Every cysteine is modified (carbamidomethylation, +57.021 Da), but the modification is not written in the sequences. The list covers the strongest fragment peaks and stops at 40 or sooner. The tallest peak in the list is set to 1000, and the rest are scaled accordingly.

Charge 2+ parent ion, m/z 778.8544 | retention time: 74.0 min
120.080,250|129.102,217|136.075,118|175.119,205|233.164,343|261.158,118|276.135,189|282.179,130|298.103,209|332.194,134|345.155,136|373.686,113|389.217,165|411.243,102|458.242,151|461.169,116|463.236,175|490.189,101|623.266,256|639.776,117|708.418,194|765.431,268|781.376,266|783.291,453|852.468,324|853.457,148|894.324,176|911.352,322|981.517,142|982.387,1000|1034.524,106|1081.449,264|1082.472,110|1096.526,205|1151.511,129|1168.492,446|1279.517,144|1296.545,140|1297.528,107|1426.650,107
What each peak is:
- y3 +GQK, 332.194
- y4 +M, 463.236
- y5 +C, 623.266
- y6 +C, 783.291
- y7 +Q, 911.352
- y8 +A, 982.387
- y9 +V, 1081.449
- y10 +S, 1168.492
- y11 +Q, 1296.545
- b2 +LF, 261.158
- b3 +Q, 389.217
- y1-H2O, 129.102
- y7-NH3, 894.324
- y11-NH3, 1279.517
- y11-H2O²⁺, 639.776
- b4-H2O, 458.242
- a2, 233.164
- internal-FQ, 276.135
- immonium F, 120.080
Sequence: LFQSVAQCCMGQK
Match confidence: very high
Other possibilities: -
Mods: only the fixed ones
Molecular formula: C64H105N19O20S3
Theoretical neutral mass: 1555.6945 Da
Backbone bonds with an ion: 9 of 12
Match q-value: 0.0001
Neutral mass: 1555.694 Da

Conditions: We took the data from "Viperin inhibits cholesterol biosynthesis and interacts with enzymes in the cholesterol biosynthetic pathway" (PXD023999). Sample origin: Homo sapiens. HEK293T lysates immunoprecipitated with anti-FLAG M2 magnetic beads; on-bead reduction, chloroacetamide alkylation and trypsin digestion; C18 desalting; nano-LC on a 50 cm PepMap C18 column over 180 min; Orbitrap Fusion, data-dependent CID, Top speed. Sample conditions: strain: HEK293T; material: cells; genotype: 3x-FLAG empty vector; treatment: anti-FLAG pull-down; extract: anti-FLAG immunoprecipitation. Digestion protease: trypsin. These are HCD spectra acquired on Orbitrap Fusion.